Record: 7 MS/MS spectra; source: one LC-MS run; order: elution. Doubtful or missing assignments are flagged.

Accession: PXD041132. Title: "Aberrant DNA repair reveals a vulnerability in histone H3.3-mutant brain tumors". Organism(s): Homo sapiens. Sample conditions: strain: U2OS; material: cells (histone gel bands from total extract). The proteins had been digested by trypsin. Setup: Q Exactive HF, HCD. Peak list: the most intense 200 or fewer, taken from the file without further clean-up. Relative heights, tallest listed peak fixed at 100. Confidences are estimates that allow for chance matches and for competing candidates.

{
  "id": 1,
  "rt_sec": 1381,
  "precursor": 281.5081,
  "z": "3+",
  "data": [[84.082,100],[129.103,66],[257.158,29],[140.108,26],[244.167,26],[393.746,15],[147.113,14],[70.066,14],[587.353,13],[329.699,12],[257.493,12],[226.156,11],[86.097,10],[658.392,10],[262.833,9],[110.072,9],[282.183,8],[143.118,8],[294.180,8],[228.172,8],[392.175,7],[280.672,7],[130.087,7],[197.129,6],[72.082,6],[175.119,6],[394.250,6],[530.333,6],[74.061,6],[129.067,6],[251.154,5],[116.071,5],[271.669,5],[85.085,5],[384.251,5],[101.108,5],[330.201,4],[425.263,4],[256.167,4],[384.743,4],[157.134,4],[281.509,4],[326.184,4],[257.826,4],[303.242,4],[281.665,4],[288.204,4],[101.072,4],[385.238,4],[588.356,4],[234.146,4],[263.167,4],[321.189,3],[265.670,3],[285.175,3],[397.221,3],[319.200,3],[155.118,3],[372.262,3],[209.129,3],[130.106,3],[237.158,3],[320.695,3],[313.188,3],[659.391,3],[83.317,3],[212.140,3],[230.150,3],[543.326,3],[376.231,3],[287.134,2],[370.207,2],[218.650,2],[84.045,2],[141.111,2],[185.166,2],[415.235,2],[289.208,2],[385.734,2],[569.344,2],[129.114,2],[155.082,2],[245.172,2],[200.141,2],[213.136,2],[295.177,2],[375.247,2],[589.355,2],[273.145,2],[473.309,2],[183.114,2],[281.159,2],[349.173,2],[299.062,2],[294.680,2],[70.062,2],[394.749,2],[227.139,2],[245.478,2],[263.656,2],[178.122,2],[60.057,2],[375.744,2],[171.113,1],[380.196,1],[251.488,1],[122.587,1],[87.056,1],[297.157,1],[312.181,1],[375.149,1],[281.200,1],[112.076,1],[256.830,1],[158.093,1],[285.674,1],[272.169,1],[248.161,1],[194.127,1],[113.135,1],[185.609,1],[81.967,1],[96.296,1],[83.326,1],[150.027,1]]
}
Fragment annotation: K-NH3 immonium (84.082) | y1-H2O (129.103) | y5-NH3^2 (257.158) | y2 (244.167) | y1 (147.113) | P immonium (70.066) | y6 (587.353) | y7^2 (329.699) | y2-H2O (226.156) | y7 (658.392) | y6^2 (294.180) | a2 (228.172) | y1-NH3 (130.087) | y5 (530.333) | y1^2 (74.061) | K-NH3 immonium iso1 (85.085) | K immonium (101.108) | y7^2 iso1 (330.201) | b2 (256.167) | a1 (157.134) | p^3 (281.509) | y6 iso1 (588.356) | y7-NH3^2 (321.189) | y5^2 (265.670) | y6-H2O^2 (285.175) | y3 (372.262) | y1-H2O iso1 (130.106) | y4^2 (237.158) | y7-H2O^2 (320.695) | b3 (313.188) | y7 iso1 (659.391) | int(AGGT) (287.134) | b4 (370.207) | y6-H2O (569.344) | y2 iso1 (245.172) | b3-H2O (295.177) | y6 iso2 (589.355) | y4 (473.309) | y6^2 iso1 (294.680) | y2-NH3 (227.139) | y3-NH3^2 (178.122) | y2^2 (122.587) | b4^2 (185.609)
Proposed peptide: K[Propionyl]AGGTKPK
Est. probability: 85%
Other contenders: none

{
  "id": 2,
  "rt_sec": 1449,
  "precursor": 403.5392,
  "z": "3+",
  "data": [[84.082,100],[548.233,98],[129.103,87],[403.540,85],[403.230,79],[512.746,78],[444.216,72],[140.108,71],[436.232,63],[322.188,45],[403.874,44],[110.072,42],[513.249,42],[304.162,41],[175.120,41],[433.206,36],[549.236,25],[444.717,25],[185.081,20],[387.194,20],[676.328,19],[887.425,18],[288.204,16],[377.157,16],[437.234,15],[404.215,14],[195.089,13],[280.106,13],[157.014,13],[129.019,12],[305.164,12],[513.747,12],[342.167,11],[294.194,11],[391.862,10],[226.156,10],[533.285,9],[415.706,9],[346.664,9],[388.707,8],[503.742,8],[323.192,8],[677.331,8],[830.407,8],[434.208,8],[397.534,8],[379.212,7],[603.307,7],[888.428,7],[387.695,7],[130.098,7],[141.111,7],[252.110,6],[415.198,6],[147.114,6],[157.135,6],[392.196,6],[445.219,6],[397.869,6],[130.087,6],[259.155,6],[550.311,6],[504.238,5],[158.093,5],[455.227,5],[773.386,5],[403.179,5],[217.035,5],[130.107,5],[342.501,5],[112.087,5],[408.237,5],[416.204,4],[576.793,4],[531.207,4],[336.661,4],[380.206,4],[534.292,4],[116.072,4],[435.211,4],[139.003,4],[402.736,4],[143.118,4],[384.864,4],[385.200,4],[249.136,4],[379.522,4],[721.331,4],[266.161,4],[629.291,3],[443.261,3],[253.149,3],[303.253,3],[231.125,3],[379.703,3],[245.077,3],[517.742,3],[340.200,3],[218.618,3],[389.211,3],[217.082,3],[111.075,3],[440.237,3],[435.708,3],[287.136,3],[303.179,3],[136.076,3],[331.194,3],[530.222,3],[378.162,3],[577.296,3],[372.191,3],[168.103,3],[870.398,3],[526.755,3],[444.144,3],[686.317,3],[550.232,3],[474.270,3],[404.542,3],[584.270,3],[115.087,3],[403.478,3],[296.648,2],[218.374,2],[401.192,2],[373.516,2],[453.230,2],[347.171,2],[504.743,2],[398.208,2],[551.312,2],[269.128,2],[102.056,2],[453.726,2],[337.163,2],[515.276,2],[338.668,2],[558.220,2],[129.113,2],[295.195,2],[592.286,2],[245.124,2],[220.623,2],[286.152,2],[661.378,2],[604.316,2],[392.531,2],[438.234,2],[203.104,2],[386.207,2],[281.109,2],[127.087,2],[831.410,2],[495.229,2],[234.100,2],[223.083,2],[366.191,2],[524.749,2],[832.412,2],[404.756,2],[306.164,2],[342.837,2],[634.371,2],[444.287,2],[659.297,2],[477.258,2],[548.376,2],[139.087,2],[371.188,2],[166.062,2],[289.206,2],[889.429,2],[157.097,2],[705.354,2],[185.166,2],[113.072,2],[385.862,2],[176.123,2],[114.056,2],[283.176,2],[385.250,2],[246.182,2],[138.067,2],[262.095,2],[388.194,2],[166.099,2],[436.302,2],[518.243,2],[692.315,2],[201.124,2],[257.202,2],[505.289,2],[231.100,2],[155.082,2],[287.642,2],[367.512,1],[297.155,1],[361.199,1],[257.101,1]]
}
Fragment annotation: K-NH3 immonium (84.082) | y4 (548.233) | p^3 (403.540) | y9^2 (512.746) | y8^2 (444.216) | b4 (436.232) | b2 (322.188) | p^3 iso1 (403.874) | H immonium (110.072) | y9^2 iso1 (513.249) | y2 (304.162) | y1 (175.120) | y3 (433.206) | y4 iso1 (549.236) | y8^2 iso1 (444.717) | y6^2 (387.194) | y5 (676.328) | y8 (887.425) | b4 iso1 (437.234) | int(HG) (195.089) | y2 iso1 (305.164) | y9^2 iso2 (513.747) | y9^3 (342.167) | a2 (294.194) | int(PK) (226.156) | b5 (533.285) | y7^2 (415.706) | b7^2 (388.707) | y9-H2O^2 (503.742) | b2 iso1 (323.192) | y5 iso1 (677.331) | y7 (830.407) | y3 iso1 (434.208) | p-H2O^3 (397.534) | b3 (379.212) | y8 iso1 (888.428) | y6^2 iso1 (387.695) | int(HGG) (252.110) | y3-H2O (415.198) | a1 (157.135) | y8^2 iso2 (445.219) | p-H2O^3 iso1 (397.869) | y1-NH3 (158.093) | y6 (773.386) | y9^3 iso1 (342.501) | R-NH3 immonium (112.087) | a4 (408.237) | y7^2 iso1 (416.204) | y4-NH3 (531.207) | b5 iso1 (534.292) | y3 iso2 (435.211) | b7-H2O^2 (379.703) | int(DE) (245.077) | int(GGPK) (340.200) | b4^2 (218.618) | b7^2 iso1 (389.211) | int(DE-CO) (217.082) | H immonium iso1 (111.075) | y2-NH3 (287.136) | b6^2 (331.194) | y4-H2O (530.222) | y8-NH3 (870.398) | b8^2 (453.230) | int(GPKD) (398.208) | E immonium (102.056) | b5-H2O (515.276) | y5^2 (338.668) | R immonium (129.113) | a2 iso1 (295.195) | y2-H2O (286.152) | b6 (661.378) | b4 iso2 (438.234) | int(GP-CO) (127.087) | y7 iso1 (831.410) | y7 iso2 (832.412) | y2 iso2 (306.164) | y9^3 iso2 (342.837) | y5-NH3 (659.297) | y8 iso2 (889.429) | y1 iso1 (176.123) | int(GPK) (283.176) | y6^2 iso2 (388.194) | a5 (505.289) | int(GP) (155.082) | b3-H2O (361.199)
Proposed peptide: K[Propionyl]HGGPKDEER
Est. probability: 65%
Other contenders: [Propionyl]-KHGGPKDEER (25%)
The doubt is over which residue is modified.

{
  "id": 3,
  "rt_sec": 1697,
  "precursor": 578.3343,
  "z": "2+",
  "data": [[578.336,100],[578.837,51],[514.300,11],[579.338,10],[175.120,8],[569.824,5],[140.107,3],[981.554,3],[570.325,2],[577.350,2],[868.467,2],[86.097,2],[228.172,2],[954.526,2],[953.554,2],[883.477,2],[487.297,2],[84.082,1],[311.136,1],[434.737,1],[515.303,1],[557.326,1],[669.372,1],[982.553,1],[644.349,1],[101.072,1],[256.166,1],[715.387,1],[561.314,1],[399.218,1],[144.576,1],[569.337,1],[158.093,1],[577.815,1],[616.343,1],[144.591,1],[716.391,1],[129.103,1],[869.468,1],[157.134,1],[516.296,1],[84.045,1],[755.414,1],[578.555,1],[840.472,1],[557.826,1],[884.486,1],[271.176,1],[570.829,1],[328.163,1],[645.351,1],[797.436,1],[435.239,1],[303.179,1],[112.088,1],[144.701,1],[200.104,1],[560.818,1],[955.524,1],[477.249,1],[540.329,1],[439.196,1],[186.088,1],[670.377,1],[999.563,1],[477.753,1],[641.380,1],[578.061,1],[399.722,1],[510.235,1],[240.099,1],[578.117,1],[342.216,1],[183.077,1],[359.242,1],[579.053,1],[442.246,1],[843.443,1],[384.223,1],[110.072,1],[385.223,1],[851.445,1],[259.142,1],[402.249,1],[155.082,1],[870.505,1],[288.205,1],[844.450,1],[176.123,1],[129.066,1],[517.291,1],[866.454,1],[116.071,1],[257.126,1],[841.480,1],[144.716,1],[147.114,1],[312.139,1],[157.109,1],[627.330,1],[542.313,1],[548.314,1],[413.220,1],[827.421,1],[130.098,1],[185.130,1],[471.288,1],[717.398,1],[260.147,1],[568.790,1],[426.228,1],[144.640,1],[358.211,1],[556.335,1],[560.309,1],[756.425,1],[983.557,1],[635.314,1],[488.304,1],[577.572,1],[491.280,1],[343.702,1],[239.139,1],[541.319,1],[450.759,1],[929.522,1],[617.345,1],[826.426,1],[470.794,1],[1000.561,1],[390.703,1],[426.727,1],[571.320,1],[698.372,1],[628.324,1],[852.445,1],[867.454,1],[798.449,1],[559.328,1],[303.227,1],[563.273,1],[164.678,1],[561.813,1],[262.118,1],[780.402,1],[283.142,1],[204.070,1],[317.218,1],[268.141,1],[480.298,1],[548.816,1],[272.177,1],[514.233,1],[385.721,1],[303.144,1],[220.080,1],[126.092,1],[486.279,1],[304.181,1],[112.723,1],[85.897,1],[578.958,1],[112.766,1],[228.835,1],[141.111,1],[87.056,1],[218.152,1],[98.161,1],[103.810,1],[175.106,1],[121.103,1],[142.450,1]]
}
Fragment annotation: p^2 (578.336) | p^2 iso1 (578.837) | p^2 iso2 (579.338) | y1 (175.120) | p-NH3^2 (569.824) | b8 (981.554) | p-NH3^2 iso1 (570.325) | b7 (868.467) | L/I immonium (86.097) | a2 (228.172) | y8-NH3 (954.526) | a8 (953.554) | y7-NH3 (883.477) | y4 (487.297) | b7^2 (434.737) | b5 (669.372) | b8 iso1 (982.553) | Q immonium (101.072) | b2 (256.166) | b6^2 (399.218) | p-H2O^2 (569.337) | y1-NH3 (158.093) | y5 (616.343) | b7 iso1 (869.468) | a1 (157.134) | E-H2O immonium (84.045) | y6-NH3 (755.414) | a7 (840.472) | y7-NH3 iso1 (884.486) | y2-NH3 (271.176) | p-NH3^2 iso2 (570.829) | b6 (797.436) | b7^2 iso1 (435.239) | R-NH3 immonium (112.088) | int(AQ) (200.104) | y8-NH3 iso1 (955.524) | b4 (540.329) | b5 iso1 (670.377) | a5 (641.380) | b6^2 iso1 (399.722) | y3-NH3 (342.216) | y3 (359.242) | y7-NH3^2 (442.246) | b3 (384.223) | b7-NH3 (851.445) | y2 (288.205) | y1 iso1 (176.123) | a7 iso1 (841.480) | y1-H2O (157.109) | int(AI) (185.130) | b7-NH3^2 (426.228) | y6-NH3 iso1 (756.425) | b8 iso2 (983.557) | y4 iso1 (488.304) | b8^2 (491.280) | b2-NH3 (239.139) | y7^2 (450.759) | y5 iso1 (617.345) | b6-NH3^2 (390.703) | b7-NH3^2 iso1 (426.727) | b7-NH3 iso1 (852.445) | b6-NH3 (780.402) | y2-NH3 iso1 (272.177) | y8^2 (486.279)
Proposed peptide: K[Propionyl]AQREQAIR
Est. probability: 75%
Other contenders: [Propionyl]-KAQREQAIR (10%)
The doubt is over which residue is modified.

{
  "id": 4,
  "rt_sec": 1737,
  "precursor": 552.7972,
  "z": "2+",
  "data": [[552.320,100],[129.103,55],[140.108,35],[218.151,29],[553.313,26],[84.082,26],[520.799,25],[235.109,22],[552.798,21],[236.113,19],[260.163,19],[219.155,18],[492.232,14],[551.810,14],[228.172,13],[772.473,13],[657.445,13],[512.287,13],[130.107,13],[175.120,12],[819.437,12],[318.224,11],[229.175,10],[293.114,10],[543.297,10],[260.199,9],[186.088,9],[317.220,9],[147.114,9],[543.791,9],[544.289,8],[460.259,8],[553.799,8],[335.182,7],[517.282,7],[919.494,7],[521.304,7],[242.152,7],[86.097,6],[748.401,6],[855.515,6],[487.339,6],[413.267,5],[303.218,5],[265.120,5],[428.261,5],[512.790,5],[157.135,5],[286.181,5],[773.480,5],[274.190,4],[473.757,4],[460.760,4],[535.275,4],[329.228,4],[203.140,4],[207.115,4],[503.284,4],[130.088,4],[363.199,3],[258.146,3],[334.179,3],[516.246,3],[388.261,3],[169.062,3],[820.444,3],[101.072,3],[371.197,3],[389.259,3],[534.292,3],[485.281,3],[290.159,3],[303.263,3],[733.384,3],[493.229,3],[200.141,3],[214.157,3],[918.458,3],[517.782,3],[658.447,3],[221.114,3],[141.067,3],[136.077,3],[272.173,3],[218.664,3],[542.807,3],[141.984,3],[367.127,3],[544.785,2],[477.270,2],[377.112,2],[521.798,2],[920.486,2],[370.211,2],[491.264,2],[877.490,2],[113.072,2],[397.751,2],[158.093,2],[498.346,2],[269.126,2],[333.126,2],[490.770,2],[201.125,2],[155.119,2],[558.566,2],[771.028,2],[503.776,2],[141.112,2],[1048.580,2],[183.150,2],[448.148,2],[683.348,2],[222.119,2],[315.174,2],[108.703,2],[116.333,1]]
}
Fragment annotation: K-NH3 immonium (84.082) | p-CH4SO^2 (520.799) | p^2 (552.798) | y6 (772.473) | y5 (657.445) | y1 (175.120) | b2 (186.088) | p-H2O^2 (543.791) | p-H2O^2 iso1 (544.289) | y7^2 (460.259) | y8^2 (517.282) | p-CH4SO^2 iso1 (521.304) | L/I immonium (86.097) | y7-CH4SO (855.515) | y3 (487.339) | y2 (303.218) | y7-CH4SO^2 (428.261) | y6 iso1 (773.480) | y7^2 iso1 (460.760) | y5^2 (329.228) | b2-NH3 (169.062) | y8-CH4SO^2 (485.281) | y8^2 iso1 (517.782) | y5 iso1 (658.447) | p-H2O^2 iso2 (544.785) | a2 (158.093) | b3-CH4SO (269.126) | b3 (333.126) | b4 (448.148)
Proposed peptide: ANM[Oxidation]DGLK[Propionyl]KR
Est. probability: 85%
Other contenders: ANM[Oxidation]DGLKK[Propionyl]R (5%)
The doubt is over which residue is modified.

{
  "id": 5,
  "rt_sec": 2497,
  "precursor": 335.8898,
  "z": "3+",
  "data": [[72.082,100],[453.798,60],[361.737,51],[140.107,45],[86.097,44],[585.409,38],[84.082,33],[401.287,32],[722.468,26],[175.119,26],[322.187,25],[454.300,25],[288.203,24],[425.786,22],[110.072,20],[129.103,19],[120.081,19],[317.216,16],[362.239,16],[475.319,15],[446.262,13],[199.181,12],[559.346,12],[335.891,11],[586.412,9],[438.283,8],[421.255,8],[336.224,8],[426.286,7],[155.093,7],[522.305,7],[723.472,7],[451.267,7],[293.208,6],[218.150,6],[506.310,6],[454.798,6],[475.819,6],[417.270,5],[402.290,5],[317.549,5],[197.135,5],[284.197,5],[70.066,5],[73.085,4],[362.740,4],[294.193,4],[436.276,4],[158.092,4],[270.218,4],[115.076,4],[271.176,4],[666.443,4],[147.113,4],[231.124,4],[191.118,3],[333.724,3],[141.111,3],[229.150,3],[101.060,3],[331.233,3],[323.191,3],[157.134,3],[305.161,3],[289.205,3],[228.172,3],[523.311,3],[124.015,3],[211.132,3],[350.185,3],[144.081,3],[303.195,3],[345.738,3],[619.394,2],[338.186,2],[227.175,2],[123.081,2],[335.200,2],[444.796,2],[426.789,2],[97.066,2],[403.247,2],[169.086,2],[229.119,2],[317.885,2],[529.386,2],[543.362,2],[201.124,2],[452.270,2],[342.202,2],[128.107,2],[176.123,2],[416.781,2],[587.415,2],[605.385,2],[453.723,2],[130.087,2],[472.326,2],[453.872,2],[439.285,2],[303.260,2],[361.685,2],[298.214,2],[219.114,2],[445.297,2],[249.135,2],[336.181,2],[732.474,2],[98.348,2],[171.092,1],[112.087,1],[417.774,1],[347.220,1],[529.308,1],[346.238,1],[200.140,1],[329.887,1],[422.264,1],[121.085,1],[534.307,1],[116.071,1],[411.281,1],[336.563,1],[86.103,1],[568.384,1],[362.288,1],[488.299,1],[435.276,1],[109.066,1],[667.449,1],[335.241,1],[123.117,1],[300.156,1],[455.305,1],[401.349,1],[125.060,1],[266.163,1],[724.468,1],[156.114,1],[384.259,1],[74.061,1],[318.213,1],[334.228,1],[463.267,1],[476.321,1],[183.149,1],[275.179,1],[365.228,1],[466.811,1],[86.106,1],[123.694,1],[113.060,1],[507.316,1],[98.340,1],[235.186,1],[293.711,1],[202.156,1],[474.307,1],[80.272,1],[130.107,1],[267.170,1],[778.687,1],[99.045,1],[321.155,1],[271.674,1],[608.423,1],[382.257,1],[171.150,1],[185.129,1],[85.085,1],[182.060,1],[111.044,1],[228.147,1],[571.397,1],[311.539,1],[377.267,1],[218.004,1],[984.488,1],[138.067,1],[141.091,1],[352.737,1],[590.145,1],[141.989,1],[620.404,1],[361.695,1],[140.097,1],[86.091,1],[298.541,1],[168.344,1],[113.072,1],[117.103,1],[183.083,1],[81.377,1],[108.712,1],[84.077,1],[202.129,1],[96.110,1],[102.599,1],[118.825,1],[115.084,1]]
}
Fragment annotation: V immonium (72.082) | y6^2 (453.798) | y5^2 (361.737) | L/I immonium (86.097) | y4 (585.409) | y3 (401.287) | y5 (722.468) | y1 (175.119) | int(K[Propionyl]H) (322.187) | y6^2 iso1 (454.300) | y2 (288.203) | H immonium (110.072) | y5^2 iso1 (362.239) | int(LL-CO) (199.181) | p^3 (335.891) | y4 iso1 (586.412) | b3 (421.255) | p^3 iso1 (336.224) | y5 iso1 (723.472) | y4^2 (293.208) | int(K[Propionyl]HK[Propionyl]) (506.310) | y6^2 iso2 (454.798) | y3 iso1 (402.290) | b2 (284.197) | V immonium iso1 (73.085) | y5^2 iso2 (362.740) | int(K[Propionyl]H-CO) (294.193) | y1-NH3 (158.092) | int(K[Propionyl]L-CO) (270.218) | y2-NH3 (271.176) | int(K[Propionyl]H) iso1 (323.191) | y2 iso1 (289.205) | b3^2 (211.132) | b4^2 (303.195) | int(K[Propionyl]HK[Propionyl]L) (619.394) | int(LL) (227.175) | b3-H2O (403.247) | y1 iso1 (176.123) | y4 iso2 (587.415) | int(K[Propionyl]L) (298.214) | R-NH3 immonium (112.087) | p-H2O^3 (329.887) | y4-NH3 (568.384) | y6^2 iso3 (455.305) | y3-NH3 (384.259) | int(K[Propionyl]HK[Propionyl]) iso1 (507.316) | y4^2 iso1 (293.711) | b2-NH3 (267.170)
Proposed peptide: VK[Propionyl]HK[Propionyl]LLR
Est. probability: 90%
Other contenders: none

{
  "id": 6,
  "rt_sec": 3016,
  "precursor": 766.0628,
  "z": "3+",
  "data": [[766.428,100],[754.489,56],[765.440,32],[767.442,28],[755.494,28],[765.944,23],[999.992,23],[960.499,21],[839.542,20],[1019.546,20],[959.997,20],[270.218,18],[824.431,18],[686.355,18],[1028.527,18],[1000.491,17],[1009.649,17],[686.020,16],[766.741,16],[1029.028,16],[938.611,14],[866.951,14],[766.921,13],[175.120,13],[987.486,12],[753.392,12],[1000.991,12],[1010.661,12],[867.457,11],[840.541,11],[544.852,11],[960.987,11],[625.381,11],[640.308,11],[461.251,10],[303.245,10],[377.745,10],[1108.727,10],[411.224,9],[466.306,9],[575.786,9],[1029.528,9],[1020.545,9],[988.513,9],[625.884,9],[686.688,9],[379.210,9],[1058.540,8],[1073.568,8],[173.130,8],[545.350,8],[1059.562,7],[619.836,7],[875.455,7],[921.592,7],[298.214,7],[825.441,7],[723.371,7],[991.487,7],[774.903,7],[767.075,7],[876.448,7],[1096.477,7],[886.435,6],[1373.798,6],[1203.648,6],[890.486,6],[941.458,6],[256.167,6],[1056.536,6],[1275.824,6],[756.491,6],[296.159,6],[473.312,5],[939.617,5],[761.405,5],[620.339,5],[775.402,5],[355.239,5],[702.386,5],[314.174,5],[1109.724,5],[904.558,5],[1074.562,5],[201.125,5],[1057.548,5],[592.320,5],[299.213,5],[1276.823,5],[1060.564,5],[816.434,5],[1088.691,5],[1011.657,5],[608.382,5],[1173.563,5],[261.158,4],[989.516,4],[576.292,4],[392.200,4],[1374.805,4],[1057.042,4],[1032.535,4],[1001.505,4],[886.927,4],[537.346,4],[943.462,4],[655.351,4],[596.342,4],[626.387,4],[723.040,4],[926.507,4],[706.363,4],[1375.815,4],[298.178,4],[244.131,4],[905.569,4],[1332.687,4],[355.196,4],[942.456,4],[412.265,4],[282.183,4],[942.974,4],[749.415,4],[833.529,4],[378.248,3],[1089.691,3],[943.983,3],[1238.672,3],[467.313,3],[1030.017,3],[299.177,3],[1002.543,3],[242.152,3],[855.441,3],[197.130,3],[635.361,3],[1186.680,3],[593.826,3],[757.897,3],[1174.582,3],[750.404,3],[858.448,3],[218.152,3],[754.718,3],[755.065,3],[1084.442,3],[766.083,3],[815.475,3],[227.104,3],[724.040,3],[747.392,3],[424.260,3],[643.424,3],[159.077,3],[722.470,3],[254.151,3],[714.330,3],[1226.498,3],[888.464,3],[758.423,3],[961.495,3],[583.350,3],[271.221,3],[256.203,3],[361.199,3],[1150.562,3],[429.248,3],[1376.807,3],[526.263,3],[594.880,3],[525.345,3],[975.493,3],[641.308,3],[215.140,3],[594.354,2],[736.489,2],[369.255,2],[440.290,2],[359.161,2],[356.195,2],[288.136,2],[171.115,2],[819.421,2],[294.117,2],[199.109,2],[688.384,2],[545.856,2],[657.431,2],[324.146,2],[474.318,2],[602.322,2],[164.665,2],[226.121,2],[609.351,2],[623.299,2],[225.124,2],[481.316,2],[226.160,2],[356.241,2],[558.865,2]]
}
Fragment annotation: y17^2 (999.992) | a2 (270.218) | y7 (824.431) | y17^2 iso1 (1000.491) | y1 (175.120) | y8 (987.486) | y6 (753.392) | y17^2 iso2 (1000.991) | y5 (640.308) | y9 (1058.540) | b10^2 (619.836) | b2 (298.214) | y7 iso1 (825.441) | y17-NH3^2 (991.487) | y15^2 (886.435) | y18^2 (1056.536) | b10^2 iso1 (620.339) | y18^2 iso2 (1057.548) | y10 (1173.563) | y18^2 iso1 (1057.042) | b11^2 (655.351) | y16^2 (942.974) | b10 (1238.672) | a2 iso1 (271.221) | y4 (526.263) | b4 (525.345) | y5 iso1 (641.308)
Proposed peptide: K[Propionyl]LNIARNEQDAYAINSYTR
Est. probability: 85%
Other contenders: none

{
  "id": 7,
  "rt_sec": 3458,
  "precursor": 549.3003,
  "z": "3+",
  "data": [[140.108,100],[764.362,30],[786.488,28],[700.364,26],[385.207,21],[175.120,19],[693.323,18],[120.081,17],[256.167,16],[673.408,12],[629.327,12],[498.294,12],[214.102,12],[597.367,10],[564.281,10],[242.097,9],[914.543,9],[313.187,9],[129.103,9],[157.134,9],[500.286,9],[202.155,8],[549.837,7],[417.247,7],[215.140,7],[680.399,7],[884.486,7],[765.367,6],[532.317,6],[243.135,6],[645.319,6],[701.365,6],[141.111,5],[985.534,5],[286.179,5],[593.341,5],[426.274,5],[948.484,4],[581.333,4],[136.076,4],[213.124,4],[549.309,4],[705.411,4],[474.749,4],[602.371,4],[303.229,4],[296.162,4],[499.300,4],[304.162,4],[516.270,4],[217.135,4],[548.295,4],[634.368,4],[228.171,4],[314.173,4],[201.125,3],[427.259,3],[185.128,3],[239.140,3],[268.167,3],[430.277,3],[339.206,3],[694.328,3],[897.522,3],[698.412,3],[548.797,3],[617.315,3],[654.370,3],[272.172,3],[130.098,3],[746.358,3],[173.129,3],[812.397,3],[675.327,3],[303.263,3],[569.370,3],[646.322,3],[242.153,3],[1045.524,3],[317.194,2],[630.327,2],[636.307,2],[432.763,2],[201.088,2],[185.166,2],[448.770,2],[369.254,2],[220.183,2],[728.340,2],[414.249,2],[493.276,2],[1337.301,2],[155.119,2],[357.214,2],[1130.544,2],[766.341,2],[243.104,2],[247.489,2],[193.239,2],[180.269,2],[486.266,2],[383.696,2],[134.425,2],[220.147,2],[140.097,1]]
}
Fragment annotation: y6 (764.362) | y6-CH4SO (700.364) | b3 (385.207) | y1 (175.120) | y5 (693.323) | b2 (256.167) | y5-CH4SO (629.327) | b4 (498.294) | b5 (597.367) | y4 (564.281) | y4-CH4SO (500.286) | y3 (417.247) | b6-H2O (680.399) | y7-CH4SO (884.486) | y6 iso1 (765.367) | y6-CH4SO iso1 (701.365) | y8-CH4SO (985.534) | y7 (948.484) | y7^2 (474.749) | b4 iso1 (499.300) | y2 (304.162) | y8-H2O^2 (516.270) | a2 (228.171) | int(K[Propionyl]EL) (427.259) | b2-NH3 (239.140) | y5 iso1 (694.328) | b6 (698.412) | y6-H2O (746.358) | a5 (569.370) | y5-CH4SO iso1 (630.327) | b7-H2O^2 (432.763) | a3 (357.214)
Proposed peptide: AK[Propionyl]ELVTK[Propionyl]AEM[Oxidation]LER
Est. probability: 90%
Other contenders: none